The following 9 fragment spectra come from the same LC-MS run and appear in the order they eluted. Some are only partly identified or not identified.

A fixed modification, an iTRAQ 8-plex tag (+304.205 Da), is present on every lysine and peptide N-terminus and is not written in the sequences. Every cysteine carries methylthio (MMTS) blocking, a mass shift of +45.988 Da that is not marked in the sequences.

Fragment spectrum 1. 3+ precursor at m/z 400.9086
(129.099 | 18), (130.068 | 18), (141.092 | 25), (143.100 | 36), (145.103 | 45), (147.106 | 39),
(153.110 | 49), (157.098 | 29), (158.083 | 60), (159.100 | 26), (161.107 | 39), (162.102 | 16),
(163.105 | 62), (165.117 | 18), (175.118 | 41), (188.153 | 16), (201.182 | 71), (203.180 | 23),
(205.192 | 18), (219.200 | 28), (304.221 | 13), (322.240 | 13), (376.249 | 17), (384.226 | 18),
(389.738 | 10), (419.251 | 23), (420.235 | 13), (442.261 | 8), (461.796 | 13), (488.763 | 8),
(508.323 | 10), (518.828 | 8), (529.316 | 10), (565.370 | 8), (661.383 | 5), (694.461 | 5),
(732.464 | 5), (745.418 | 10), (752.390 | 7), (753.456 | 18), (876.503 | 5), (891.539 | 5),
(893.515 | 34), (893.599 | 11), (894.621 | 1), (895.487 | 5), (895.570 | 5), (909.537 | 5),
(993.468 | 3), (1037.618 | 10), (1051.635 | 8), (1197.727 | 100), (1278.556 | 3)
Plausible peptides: none found

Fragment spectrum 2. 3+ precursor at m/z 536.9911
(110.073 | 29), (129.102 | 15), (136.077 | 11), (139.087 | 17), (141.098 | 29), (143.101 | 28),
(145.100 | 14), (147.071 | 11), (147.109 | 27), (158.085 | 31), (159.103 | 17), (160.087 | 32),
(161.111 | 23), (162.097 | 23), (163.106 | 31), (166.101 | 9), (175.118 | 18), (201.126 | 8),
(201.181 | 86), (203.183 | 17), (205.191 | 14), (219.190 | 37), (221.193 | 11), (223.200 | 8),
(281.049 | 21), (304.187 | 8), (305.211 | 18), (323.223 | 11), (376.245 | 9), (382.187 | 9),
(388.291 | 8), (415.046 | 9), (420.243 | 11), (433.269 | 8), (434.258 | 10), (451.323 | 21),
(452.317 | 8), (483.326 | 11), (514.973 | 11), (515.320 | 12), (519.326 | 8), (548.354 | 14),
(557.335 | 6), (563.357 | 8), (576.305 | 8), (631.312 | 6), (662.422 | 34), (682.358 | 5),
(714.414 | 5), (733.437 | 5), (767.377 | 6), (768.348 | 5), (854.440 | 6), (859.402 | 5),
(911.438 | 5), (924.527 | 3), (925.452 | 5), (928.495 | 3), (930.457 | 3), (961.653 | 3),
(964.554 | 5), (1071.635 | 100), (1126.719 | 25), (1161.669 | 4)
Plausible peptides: unidentified

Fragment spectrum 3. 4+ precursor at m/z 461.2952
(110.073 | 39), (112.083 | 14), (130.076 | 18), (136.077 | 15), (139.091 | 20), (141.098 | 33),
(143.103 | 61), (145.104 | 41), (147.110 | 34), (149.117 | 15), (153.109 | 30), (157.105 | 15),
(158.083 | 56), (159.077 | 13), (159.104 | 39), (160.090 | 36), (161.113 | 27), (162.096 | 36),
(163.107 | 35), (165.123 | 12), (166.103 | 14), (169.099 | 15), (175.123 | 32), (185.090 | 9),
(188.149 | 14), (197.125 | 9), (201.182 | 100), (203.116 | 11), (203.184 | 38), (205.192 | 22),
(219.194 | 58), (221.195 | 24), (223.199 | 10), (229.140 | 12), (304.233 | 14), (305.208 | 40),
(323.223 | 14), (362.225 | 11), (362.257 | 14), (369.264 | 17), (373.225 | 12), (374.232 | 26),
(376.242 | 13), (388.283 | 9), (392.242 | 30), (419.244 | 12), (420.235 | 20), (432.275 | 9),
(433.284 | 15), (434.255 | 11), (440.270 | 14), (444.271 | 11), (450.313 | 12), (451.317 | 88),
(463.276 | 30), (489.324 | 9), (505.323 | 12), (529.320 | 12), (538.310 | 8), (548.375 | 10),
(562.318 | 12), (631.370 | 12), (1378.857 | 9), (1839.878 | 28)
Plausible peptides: no peptide assigned

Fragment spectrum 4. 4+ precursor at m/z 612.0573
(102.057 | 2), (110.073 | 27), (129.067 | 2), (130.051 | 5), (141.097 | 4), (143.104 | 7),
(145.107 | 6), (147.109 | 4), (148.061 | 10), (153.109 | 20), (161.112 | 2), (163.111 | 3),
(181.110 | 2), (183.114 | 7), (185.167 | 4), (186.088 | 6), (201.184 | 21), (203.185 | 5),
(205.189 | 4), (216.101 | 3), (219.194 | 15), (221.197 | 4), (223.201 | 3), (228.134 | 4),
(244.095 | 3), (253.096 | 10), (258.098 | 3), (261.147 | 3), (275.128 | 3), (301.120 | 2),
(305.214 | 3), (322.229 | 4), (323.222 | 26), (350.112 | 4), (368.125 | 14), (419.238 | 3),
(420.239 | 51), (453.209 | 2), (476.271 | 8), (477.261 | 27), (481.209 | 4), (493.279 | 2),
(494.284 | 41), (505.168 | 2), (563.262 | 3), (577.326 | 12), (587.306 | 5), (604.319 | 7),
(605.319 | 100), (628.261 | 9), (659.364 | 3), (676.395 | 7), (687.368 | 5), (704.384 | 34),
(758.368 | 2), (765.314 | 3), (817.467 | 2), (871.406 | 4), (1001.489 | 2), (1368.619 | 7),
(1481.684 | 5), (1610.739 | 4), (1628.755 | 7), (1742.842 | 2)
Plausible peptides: unidentified

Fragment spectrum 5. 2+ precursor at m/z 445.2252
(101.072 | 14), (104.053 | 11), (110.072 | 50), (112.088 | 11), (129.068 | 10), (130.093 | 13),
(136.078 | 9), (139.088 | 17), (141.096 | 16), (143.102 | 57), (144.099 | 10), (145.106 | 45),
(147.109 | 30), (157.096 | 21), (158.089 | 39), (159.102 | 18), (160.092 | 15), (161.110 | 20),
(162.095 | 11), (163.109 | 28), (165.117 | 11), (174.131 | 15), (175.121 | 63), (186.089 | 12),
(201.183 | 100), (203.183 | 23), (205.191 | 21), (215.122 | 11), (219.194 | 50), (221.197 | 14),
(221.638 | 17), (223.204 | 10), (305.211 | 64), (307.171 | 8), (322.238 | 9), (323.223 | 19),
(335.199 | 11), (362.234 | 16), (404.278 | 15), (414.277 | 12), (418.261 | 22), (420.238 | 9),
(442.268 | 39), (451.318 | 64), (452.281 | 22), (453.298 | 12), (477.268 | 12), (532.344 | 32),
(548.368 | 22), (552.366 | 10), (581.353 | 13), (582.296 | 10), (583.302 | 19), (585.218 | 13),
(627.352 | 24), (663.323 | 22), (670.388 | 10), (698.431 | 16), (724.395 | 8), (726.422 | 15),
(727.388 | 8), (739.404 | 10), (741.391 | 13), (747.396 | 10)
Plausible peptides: no peptide assigned

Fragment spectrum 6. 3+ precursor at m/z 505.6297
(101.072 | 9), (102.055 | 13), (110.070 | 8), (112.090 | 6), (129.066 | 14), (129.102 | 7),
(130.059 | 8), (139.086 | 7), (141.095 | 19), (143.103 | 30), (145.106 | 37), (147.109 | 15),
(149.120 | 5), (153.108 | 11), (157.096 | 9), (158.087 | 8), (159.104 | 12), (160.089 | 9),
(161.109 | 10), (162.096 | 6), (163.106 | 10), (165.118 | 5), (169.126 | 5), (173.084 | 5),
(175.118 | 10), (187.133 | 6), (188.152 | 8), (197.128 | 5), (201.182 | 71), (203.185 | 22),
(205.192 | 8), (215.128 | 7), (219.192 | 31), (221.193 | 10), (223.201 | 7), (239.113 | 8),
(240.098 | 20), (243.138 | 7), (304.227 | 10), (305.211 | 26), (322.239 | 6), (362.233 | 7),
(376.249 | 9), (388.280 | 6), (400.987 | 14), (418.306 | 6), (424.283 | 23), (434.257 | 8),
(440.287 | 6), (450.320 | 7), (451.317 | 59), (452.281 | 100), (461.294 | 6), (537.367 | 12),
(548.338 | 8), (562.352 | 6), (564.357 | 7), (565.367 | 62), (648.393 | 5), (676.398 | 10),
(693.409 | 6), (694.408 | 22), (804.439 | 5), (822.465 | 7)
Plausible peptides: no peptide assigned

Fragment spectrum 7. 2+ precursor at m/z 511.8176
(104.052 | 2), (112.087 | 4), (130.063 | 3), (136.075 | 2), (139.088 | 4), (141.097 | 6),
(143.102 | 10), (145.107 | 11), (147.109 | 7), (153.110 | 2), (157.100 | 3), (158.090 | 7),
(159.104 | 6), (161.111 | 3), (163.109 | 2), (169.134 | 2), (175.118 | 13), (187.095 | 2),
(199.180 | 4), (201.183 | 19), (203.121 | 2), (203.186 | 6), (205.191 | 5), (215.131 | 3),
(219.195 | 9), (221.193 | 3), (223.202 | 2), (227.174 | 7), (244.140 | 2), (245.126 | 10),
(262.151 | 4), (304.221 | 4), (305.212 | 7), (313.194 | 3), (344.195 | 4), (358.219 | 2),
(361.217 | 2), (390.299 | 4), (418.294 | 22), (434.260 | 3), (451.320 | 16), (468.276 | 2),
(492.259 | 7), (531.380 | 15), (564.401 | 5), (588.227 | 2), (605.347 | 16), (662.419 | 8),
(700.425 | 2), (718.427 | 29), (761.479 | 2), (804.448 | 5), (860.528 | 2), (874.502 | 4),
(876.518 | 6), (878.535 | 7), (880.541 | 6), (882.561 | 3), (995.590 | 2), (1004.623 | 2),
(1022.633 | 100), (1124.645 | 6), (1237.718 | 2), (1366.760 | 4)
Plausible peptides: unidentified

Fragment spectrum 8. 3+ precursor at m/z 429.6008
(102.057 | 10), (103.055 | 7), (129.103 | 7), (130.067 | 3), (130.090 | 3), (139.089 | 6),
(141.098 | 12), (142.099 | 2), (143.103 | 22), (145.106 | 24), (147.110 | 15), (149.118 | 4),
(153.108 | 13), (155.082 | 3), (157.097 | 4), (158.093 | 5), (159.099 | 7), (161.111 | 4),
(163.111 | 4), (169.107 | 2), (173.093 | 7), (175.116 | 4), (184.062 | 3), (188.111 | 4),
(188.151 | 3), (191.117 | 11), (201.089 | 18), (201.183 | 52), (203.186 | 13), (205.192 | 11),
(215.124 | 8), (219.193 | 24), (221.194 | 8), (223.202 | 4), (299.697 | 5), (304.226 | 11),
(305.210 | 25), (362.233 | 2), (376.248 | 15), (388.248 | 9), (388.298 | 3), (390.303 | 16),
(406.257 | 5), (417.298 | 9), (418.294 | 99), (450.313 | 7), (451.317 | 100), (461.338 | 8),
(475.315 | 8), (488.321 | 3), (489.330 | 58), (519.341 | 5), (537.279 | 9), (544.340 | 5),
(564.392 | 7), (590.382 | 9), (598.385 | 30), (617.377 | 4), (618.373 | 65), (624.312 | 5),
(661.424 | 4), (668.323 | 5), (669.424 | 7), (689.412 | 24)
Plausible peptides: unknown

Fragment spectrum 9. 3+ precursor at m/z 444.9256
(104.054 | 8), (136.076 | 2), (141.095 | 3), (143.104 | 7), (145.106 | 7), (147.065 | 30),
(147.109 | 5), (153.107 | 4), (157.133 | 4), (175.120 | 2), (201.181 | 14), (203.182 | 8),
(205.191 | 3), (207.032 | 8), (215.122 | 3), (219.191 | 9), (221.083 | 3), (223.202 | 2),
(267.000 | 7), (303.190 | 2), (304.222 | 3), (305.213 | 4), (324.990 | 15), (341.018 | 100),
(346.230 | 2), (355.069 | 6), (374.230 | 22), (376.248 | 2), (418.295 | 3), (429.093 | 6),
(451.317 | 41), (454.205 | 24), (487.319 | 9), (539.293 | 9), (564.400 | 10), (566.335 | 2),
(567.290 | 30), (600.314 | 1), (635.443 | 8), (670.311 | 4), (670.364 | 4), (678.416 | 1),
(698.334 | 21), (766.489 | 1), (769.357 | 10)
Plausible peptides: not identified

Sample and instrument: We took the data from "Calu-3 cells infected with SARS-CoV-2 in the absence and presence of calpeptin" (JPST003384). Source organism: Homo sapiens. Cell lysate proteins digested and fractionated (apparently cation exchange, CEX fractions); 85 min LC gradient on a TripleTOF 5600. The sample: strain: Calu-3; material: cells. The digesting enzyme was trypsin. Tandem mass spectra were obtained on TripleTOF 5600.